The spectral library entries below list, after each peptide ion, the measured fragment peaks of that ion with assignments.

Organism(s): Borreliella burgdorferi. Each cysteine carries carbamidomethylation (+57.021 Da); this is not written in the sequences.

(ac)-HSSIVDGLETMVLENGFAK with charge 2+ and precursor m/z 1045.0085
peak 120.081 0.08 = F immonium; peak 129.102 0.09 = y(1)-H2O; peak 143.118 0.27; peak 147.113 0.03 = y(1)
peak 171.113 0.14; peak 175.119 0.05; peak 178.212 0.09; peak 183.149 0.06
peak 191.118 0.02; peak 211.144 0.06; peak 213.087 0.03; peak 218.150 0.05 = y(2)
peak 231.098 0.03; peak 243.134 0.02; peak 284.197 0.03; peak 310.214 0.03
peak 319.111 0.07; peak 326.172 0.04; peak 346.124 0.04; peak 365.219 0.03 = y(3)
peak 404.128 0.04; peak 422.240 0.04 = y(4); peak 425.240 0.03; peak 487.165 0.04
peak 517.212 0.05; peak 536.283 0.11 = y(5); peak 599.302 0.02; peak 647.316 0.03 = y(6)-H2O
peak 665.326 0.10 = y(6); peak 749.245 0.08; peak 778.410 0.18 = y(7); peak 862.330 0.06
peak 868.945 0.03; peak 877.480 0.12 = y(8); peak 926.432 0.03; peak 959.384 0.05
peak 1008.518 0.07 = y(9); peak 1014.530 0.04; peak 1023.043 1.00; peak 1072.465 0.04
peak 1109.567 0.11 = y(10); peak 1127.553 0.03; peak 1138.592 0.02; peak 1195.585 0.03
peak 1238.612 0.07 = y(11); peak 1239.611 0.07 = y(11) isotope; peak 1242.574 0.02; peak 1284.652 0.03
peak 1312.648 0.04; peak 1340.638 0.03; peak 1408.712 0.10 = y(13); peak 1418.192 0.03
peak 1427.677 0.04; peak 1459.235 0.03; peak 1468.721 0.02; peak 1485.713 0.03
peak 1523.754 0.05 = y(14); peak 1524.747 0.07 = y(14) isotope; peak 1527.742 0.03; peak 1545.817 0.03
peak 1622.811 0.04 = y(15); peak 1624.821 0.03; peak 1737.872 0.04; peak 1870.956 0.08
Conf.: probable